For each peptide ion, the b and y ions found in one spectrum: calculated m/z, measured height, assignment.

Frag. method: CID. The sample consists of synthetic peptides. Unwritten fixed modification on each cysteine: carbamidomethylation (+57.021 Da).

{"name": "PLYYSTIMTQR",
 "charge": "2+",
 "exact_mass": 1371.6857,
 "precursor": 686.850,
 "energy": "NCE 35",
 "peak_mz": [211.144, 303.178, 374.207, 375.202, 404.225, 500.250, 535.266, 537.271, 581.782, 624.303, 638.324, 648.350, 725.350, 749.397, 836.429, 838.435, 969.475, 999.493, 1070.523, 1162.556, 1198.581, 1275.640],
 "height": [15, 7, 35, 4, 26, 3, 53, 23, 6, 12, 2, 24, 4, 36, 74, 9, 8, 79, 5, 100, 3, 8],
 "annotation": ["b2", "y2", "b3", "y6++", "y3", "y8++", "y4", "b4", "y9++", "b5", "y10++", "y5", "b6", "y6", "y7", "b7", "b8", "y8", "b9", "y9", "b10", "y10"]}

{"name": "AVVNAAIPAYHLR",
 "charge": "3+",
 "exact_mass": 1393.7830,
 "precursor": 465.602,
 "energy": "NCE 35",
 "peak_mz": [171.113, 175.119, 213.135, 270.181, 288.203, 294.666, 330.185, 378.711, 384.224, 425.262, 435.253, 455.261, 470.772, 506.290, 526.298, 563.312, 588.325, 612.846, 659.362, 662.380, 736.435, 756.415, 807.472, 869.499, 940.536, 1011.573],
 "height": [8, 1, 1, 4, 1, 1, 1, 20, 1, 1, 6, 5, 2, 10, 1, 33, 1, 100, 1, 1, 1, 8, 1, 1, 1, 1],
 "annotation": ["b2", "y1", "y3++", "b3", "y2", "y4++", "y5++", "y6++", "b4", "y3", "y7++", "b5", "y8++", "y9++", "b6", "y10++", "y4", "y11++", "y5", "y12++", "b8", "y6", "b9", "y7", "y8", "y9"]}

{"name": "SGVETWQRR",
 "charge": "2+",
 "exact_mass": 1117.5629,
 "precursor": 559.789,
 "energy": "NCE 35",
 "peak_mz": [175.119, 244.129, 323.183, 331.220, 373.172, 373.706, 438.228, 459.279, 472.733, 474.219, 487.762, 516.273, 645.358, 660.299, 746.406, 788.357, 875.448, 944.458, 974.517],
 "height": [19, 16, 4, 3, 9, 100, 10, 7, 1, 6, 10, 7, 5, 3, 5, 1, 3, 44, 1],
 "annotation": ["y1", "b3", "y4++", "y2", "b4", "y5++", "y6++", "y3", "b8++", "b5", "y7++", "y8++", "y4", "b6", "y5", "b7", "y6", "b8", "y7"]}

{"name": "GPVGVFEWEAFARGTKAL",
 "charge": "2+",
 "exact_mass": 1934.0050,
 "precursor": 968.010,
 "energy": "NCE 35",
 "peak_mz": [311.171, 331.234, 410.240, 432.282, 489.303, 532.298, 557.308, 625.338, 645.404, 686.351, 716.441, 723.862, 752.373, 763.394, 802.896, 812.928, 841.438, 863.510, 866.944, 872.430, 890.973, 902.462, 934.547, 939.499, 1001.473, 1063.589, 1072.510, 1219.578, 1249.669, 1290.615, 1378.711, 1446.716, 1503.738, 1525.780, 1604.786, 1624.848, 1681.870, 1732.881, 1780.938],
 "height": [1, 3, 7, 1, 5, 1, 8, 2, 14, 9, 21, 2, 2, 13, 6, 7, 38, 25, 27, 11, 5, 100, 34, 5, 9, 26, 8, 6, 42, 4, 22, 14, 3, 31, 8, 2, 4, 1, 1],
 "annotation": ["b4", "y3", "b5", "y4", "y5", "y10++", "b6", "y11++", "y6", "b7", "y7", "b13++", "b14++", "y13++", "b15++", "y14++", "y15++", "y8", "b16++", "b8", "y16++", "b17++", "y9", "y17++", "b9", "y10", "b10", "b11", "y11", "b12", "y12", "b13", "b14", "y13", "b15", "y14", "y15", "b16", "y16"]}

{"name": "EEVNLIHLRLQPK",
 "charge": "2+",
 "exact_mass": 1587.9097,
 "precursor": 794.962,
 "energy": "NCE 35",
 "peak_mz": [244.166, 259.092, 358.161, 372.224, 418.219, 446.280, 472.204, 485.308, 502.822, 552.812, 559.364, 585.288, 609.354, 641.409, 665.919, 673.383, 698.372, 721.909, 730.441, 754.493, 835.431, 891.552, 948.515, 1004.636, 1104.616, 1117.720, 1217.700, 1231.763, 1330.832, 1345.759, 1442.811, 1459.874],
 "height": [22, 3, 3, 4, 1, 4, 4, 6, 4, 8, 9, 16, 10, 40, 71, 70, 8, 16, 37, 43, 19, 100, 22, 54, 14, 11, 17, 8, 2, 98, 1, 1],
 "annotation": ["y2", "b2", "b3", "y3", "b7++", "y7++", "b4", "y4", "y8++", "b9++", "y9++", "b5", "b10++", "y5", "y11++", "b11++", "b6", "b12++", "y12++", "y6", "b7", "y7", "b8", "y8", "b9", "y9", "b10", "y10", "y11", "b11", "b12", "y12"]}

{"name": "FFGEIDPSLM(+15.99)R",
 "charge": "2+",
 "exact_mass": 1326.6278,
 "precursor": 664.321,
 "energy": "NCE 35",
 "peak_mz": [295.144, 310.165, 322.154, 352.166, 367.679, 424.221, 435.238, 481.208, 488.742, 517.253, 522.270, 590.787, 594.292, 619.323, 709.319, 734.350, 806.372, 847.434, 893.404, 976.477, 1006.488, 1033.498, 1153.523, 1180.567],
 "height": [20, 1, 3, 8, 1, 2, 3, 31, 1, 8, 4, 6, 30, 100, 40, 90, 1, 64, 1, 8, 3, 71, 3, 1],
 "annotation": ["b2", "y5++", "y2", "b3", "y6++", "y7++", "y3", "b4", "y8++", "y9++", "y4", "y10++", "b5", "y5", "b6", "y6", "b7", "y7", "b8", "y8", "b9", "y9", "b10", "y10"]}

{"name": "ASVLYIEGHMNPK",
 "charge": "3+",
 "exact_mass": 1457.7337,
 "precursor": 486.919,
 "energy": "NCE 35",
 "peak_mz": [147.113, 159.076, 244.166, 245.128, 258.145, 313.658, 342.168, 358.208, 371.229, 406.690, 463.232, 489.249, 534.292, 544.763, 551.273, 601.305, 608.295, 626.308, 647.376, 650.840, 656.821, 683.329, 694.356, 776.419, 812.372, 833.440, 925.456, 970.499, 1088.519],
 "height": [1, 4, 1, 1, 4, 1, 2, 1, 6, 2, 13, 1, 1, 63, 1, 100, 1, 1, 1, 61, 1, 1, 17, 1, 1, 1, 1, 1, 1],
 "annotation": ["y1", "b2", "y2", "y4++", "b3", "y5++", "y6++", "y3", "b4", "y7++", "y8++", "y4", "b5", "y9++", "b10++", "y10++", "b11++", "y5", "b6", "y11++", "b12++", "y6", "y12++", "b7", "y7", "b8", "y8", "b9", "y9"]}

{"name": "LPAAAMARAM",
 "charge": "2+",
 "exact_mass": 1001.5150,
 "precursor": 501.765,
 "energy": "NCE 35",
 "peak_mz": [150.058, 211.144, 221.095, 282.181, 290.141, 353.218, 361.178, 377.197, 424.255, 427.239, 445.223, 448.234, 555.296, 579.274, 626.333, 650.311, 721.348, 782.434, 792.385, 853.471, 889.438],
 "height": [4, 43, 2, 29, 1, 12, 2, 7, 12, 54, 100, 19, 5, 25, 4, 31, 30, 4, 79, 8, 14],
 "annotation": ["y1", "b2", "y2", "b3", "y5++", "b4", "y7++", "y3", "b5", "b9++", "y9++", "y4", "b6", "y5", "b7", "y6", "y7", "b8", "y8", "b9", "y9"]}

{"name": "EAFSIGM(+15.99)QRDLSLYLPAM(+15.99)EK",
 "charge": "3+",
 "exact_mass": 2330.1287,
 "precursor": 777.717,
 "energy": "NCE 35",
 "peak_mz": [276.155, 296.144, 348.155, 352.686, 423.191, 435.187, 490.760, 494.228, 518.748, 534.276, 548.271, 576.261, 590.818, 591.281, 605.293, 632.803, 648.331, 676.319, 704.365, 726.382, 732.861, 752.328, 790.411, 814.393, 863.929, 867.428, 870.935, 880.387, 892.440, 919.461, 948.982, 954.980, 980.512, 992.498, 1036.488, 1066.032, 1067.544, 1093.019, 1101.550, 1151.515, 1180.628, 1264.599, 1295.655, 1351.631, 1451.756, 1464.715, 1627.778, 1740.863],
 "height": [1, 1, 2, 1, 2, 1, 3, 2, 1, 1, 2, 3, 2, 100, 1, 11, 1, 16, 46, 4, 28, 1, 2, 40, 3, 63, 55, 1, 48, 1, 11, 3, 13, 8, 2, 6, 19, 2, 1, 1, 1, 2, 1, 2, 1, 1, 1, 1],
 "annotation": ["y2", "y5++", "b3", "y6++", "y3", "b4", "y8++", "y4", "b9++", "y9++", "b5", "b10++", "y10++", "y5", "b6", "b11++", "y11++", "b12++", "y6", "y12++", "b13++", "b7", "y13++", "b14++", "y14++", "y7", "b15++", "b8", "y15++", "b16++", "y16++", "b17++", "y8", "y17++", "b9", "y18++", "y9", "b19++", "y19++", "b10", "y10", "b11", "y11", "b12", "y12", "b13", "b14", "b15"]}

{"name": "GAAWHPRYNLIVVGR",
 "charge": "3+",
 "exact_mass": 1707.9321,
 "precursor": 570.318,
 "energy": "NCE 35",
 "peak_mz": [166.108, 175.119, 200.103, 232.140, 272.184, 331.209, 386.182, 388.701, 430.277, 467.279, 470.233, 523.241, 527.254, 543.361, 545.330, 583.796, 593.856, 620.294, 640.338, 656.445, 662.386, 689.873, 739.407, 755.425, 767.917, 770.488, 776.395, 790.944, 826.463, 933.552, 939.458, 1053.501, 1166.585, 1279.669],
 "height": [1, 1, 1, 1, 1, 3, 3, 1, 11, 1, 4, 21, 22, 8, 3, 9, 100, 1, 8, 1, 61, 4, 1, 19, 1, 1, 1, 13, 1, 1, 1, 1, 1, 1],
 "annotation": ["y3++", "y1", "b3", "y2", "y5++", "y3", "b4", "b7++", "y4", "y8++", "b8++", "b5", "b9++", "y5", "y9++", "b10++", "y10++", "b6", "b11++", "y6", "y11++", "b12++", "b13++", "y12++", "b14++", "y7", "b7", "y13++", "y14++", "y8", "b8", "b9", "b10", "b11"]}

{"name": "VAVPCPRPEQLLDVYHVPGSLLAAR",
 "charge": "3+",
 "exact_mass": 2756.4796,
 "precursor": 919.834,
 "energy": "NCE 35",
 "peak_mz": [270.181, 317.193, 344.211, 367.234, 392.737, 430.277, 442.272, 510.801, 527.265, 543.361, 592.333, 624.317, 624.332, 630.393, 641.867, 680.874, 687.415, 699.380, 738.387, 755.922, 780.419, 784.468, 787.922, 812.464, 869.453, 876.494, 883.536, 937.983, 941.015, 987.517, 1006.514, 1020.595, 1036.043, 1064.554, 1067.592, 1108.070, 1116.118, 1134.572, 1164.612, 1183.658, 1196.134, 1221.154, 1247.656, 1256.673, 1282.727, 1294.194, 1360.741, 1397.754, 1475.767, 1510.838, 1574.836, 1623.922, 1737.899, 1751.980, 1874.958, 1974.027, 1978.076],
 "height": [1, 1, 1, 1, 1, 1, 1, 3, 1, 1, 1, 1, 1, 1, 3, 1, 2, 1, 6, 1, 1, 100, 3, 1, 3, 1, 18, 39, 1, 61, 1, 13, 1, 1, 1, 1, 1, 1, 1, 6, 1, 1, 1, 1, 1, 1, 1, 1, 5, 1, 4, 1, 5, 1, 1, 1, 1],
 "annotation": ["b3", "y3", "y7++", "b4", "y8++", "y4", "y9++", "y10++", "b5", "y5", "y11++", "b6", "b11++", "y6", "y12++", "b12++", "y7", "y13++", "b13++", "y14++", "b7", "y8", "b14++", "y15++", "b15++", "y16++", "y9", "b16++", "y17++", "b17++", "b9", "y10", "b18++", "b19++", "y19++", "b20++", "y20++", "b10", "b21++", "y11", "y21++", "b22++", "b11", "b23++", "y12", "y23++", "b12", "y13", "b13", "y14", "b14", "y15", "b15", "y16", "b16", "b17", "y18"]}